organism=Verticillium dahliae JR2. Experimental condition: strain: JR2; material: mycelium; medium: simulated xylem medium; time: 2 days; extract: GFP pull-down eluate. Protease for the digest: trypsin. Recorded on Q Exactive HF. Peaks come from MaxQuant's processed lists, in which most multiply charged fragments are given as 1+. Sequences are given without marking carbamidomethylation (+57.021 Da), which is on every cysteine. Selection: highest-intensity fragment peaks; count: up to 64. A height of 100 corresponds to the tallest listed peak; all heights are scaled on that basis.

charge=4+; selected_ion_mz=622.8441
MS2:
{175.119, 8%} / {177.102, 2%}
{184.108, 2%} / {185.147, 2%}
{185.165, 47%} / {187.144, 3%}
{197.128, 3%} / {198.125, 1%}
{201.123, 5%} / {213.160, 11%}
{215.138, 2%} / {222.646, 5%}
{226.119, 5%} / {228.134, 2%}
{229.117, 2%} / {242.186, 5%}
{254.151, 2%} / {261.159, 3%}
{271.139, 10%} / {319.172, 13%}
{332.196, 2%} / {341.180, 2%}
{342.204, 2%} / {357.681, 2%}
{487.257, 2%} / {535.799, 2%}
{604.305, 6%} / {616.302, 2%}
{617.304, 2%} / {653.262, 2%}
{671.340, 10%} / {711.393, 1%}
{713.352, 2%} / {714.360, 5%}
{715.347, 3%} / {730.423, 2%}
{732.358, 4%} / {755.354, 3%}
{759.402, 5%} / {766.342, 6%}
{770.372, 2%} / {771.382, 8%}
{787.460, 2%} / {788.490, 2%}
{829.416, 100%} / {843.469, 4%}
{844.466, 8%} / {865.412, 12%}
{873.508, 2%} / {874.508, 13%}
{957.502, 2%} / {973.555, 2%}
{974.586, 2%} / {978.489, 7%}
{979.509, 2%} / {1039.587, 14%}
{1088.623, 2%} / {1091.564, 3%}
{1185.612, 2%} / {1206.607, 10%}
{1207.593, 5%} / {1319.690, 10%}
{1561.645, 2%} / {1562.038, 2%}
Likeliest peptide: LVGGGTENHLVLLDLKPQGIDGSR (confidence 90%)
Chemical formula: C108H182N32O35
Theoretical neutral mass: 2487.3445 Da
Mass error: +1.1 ppm
Intensity explained: 62%
Backbone bonds with an ion: 11 of 23
Precursor neutral mass: 2487.347 Da
Order taken from the database: L1-V2, G3-H9, V11-L13, G19-D21, G22-S23
Interpreted peaks:
m/z 175.119: y1
m/z 185.165: a2
m/z 201.123: internal LD-CO
m/z 213.160: b2
m/z 226.119: internal PQ
m/z 229.117: internal LD
m/z 242.186: a3
m/z 271.139: internal VGGG
m/z 319.172: y3
m/z 357.681: y7-H2O++
m/z 535.799: y10++
m/z 604.305: y6
m/z 714.360: y7-H2O
m/z 715.347: y7-NH3
m/z 732.358: y7
m/z 759.402: y22+++
m/z 829.416: y8
m/z 865.412: b9
m/z 957.502: y9
m/z 978.489: b10
m/z 1185.612: y11